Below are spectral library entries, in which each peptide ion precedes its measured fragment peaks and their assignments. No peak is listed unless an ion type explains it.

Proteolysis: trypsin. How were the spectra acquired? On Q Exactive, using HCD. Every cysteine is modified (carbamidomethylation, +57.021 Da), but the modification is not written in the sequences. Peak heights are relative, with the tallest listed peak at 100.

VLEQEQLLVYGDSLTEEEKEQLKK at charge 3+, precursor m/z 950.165
<mz>213.159</mz><i>100</i> = b2
<mz>227.175</mz><i>21</i> = int(LL)
<mz>240.098</mz><i>84</i> = int(EQ-H2O)
<mz>243.133</mz><i>22</i> = int(LE)
<mz>258.108</mz><i>85</i> = int(EQ)
<mz>275.207</mz><i>30</i> = y2
<mz>342.202</mz><i>27</i> = b3
<mz>353.181</mz><i>31</i> = int(LEQ-H2O)
<mz>371.192</mz><i>48</i> = int(LEQ)
<mz>386.166</mz><i>31</i> = int(QEQ)
<mz>470.261</mz><i>22</i> = b4
<mz>645.392</mz><i>24</i> = y5
<mz>731.394</mz><i>24</i> = y12++
<mz>773.487</mz><i>24</i> = y6
<mz>817.417</mz><i>38</i> = y14++
<mz>840.446</mz><i>24</i> = b7
<mz>898.948</mz><i>98</i> = y15++
<mz>948.483</mz><i>66</i> = y16++
<mz>1005.025</mz><i>52</i> = y17++
<mz>1005.527</mz><i>91</i> = y17++ 13C
<mz>1031.573</mz><i>25</i> = y8
<mz>1061.568</mz><i>27</i> = y18++
<mz>1062.068</mz><i>51</i> = y18++ 13C
<mz>1117.086</mz><i>23</i> = y19-NH3++
<mz>1160.615</mz><i>21</i> = y9
<mz>1261.662</mz><i>55</i> = y10
<mz>1461.783</mz><i>25</i> = y12
<mz>1633.826</mz><i>60</i> = y14
<mz>1796.889</mz><i>67</i> = y15
<mz>1895.961</mz><i>24</i> = y16
<mz>1896.961</mz><i>33</i> = y16 13C
Conf.: secure

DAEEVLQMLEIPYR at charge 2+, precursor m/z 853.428
<mz>136.076</mz><i>14</i> = Y immonium
<mz>159.076</mz><i>25</i> = a2
<mz>175.119</mz><i>27</i> = y1
<mz>187.071</mz><i>38</i> = b2
<mz>201.087</mz><i>10</i> = int(AE)
<mz>201.123</mz><i>8</i> = int(EV-CO)
<mz>229.118</mz><i>7</i> = int(EV)
<mz>241.082</mz><i>9</i> = int(EE-H2O)
<mz>242.150</mz><i>8</i> = int(LQ)
<mz>243.133</mz><i>5</i> = int(LE)
<mz>259.092</mz><i>32</i> = int(EE)
<mz>316.114</mz><i>37</i> = b3
<mz>330.130</mz><i>8</i> = int(AEE)
<mz>341.218</mz><i>6</i> = int(VLQ)
<mz>358.160</mz><i>11</i> = int(EEV)
<mz>417.162</mz><i>7</i> = a4
<mz>418.208</mz><i>20</i> = y3-NH3
<mz>427.146</mz><i>6</i> = b4-H2O
<mz>435.235</mz><i>100</i> = y3
<mz>445.156</mz><i>51</i> = b4
<mz>516.231</mz><i>5</i> = a5
<mz>544.224</mz><i>26</i> = b5
<mz>548.319</mz><i>40</i> = y4
<mz>657.308</mz><i>6</i> = b6
<mz>677.361</mz><i>19</i> = y5
<mz>785.367</mz><i>6</i> = b7
<mz>790.444</mz><i>30</i> = y6
<mz>916.407</mz><i>6</i> = b8
<mz>921.485</mz><i>36</i> = y7
<mz>1032.521</mz><i>11</i> = y8-NH3
<mz>1049.544</mz><i>39</i> = y8
<mz>1162.628</mz><i>49</i> = y9
<mz>1163.631</mz><i>49</i> = y9 13C
<mz>1261.697</mz><i>15</i> = y10
<mz>1262.699</mz><i>17</i> = y10 13C
Conf.: secure

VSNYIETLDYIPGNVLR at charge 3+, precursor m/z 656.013
<mz>136.076</mz><i>100</i> = Y immonium
<mz>155.081</mz><i>9</i> = int(PG)
<mz>175.119</mz><i>28</i> = y1
<mz>187.144</mz><i>8</i> = int(TL-CO)
<mz>201.123</mz><i>8</i> = int(LD-CO)
<mz>215.139</mz><i>13</i> = int(TL)
<mz>229.118</mz><i>11</i> = int(LD)
<mz>243.134</mz><i>10</i> = int(IE)
<mz>249.159</mz><i>22</i> = int(YI-CO)
<mz>269.124</mz><i>18</i> = int(PGN)
<mz>277.154</mz><i>16</i> = int(YI)
<mz>301.150</mz><i>11</i> = b3
<mz>328.198</mz><i>63</i> = y6++
<mz>330.166</mz><i>10</i> = int(TLD)
<mz>365.145</mz><i>14</i> = int(SNY)
<mz>368.192</mz><i>15</i> = int(PGNV)
<mz>436.219</mz><i>15</i> = a4
<mz>464.214</mz><i>18</i> = b4
<mz>478.229</mz><i>8</i> = int(SNYI)
<mz>501.314</mz><i>12</i> = y4
<mz>558.335</mz><i>42</i> = y5
<mz>577.298</mz><i>12</i> = b5
<mz>638.361</mz><i>15</i> = y6-NH3
<mz>768.472</mz><i>14</i> = y7
<mz>931.534</mz><i>9</i> = y8
<mz>1035.498</mz><i>12</i> = b9
<mz>1046.562</mz><i>8</i> = y9
Conf.: secure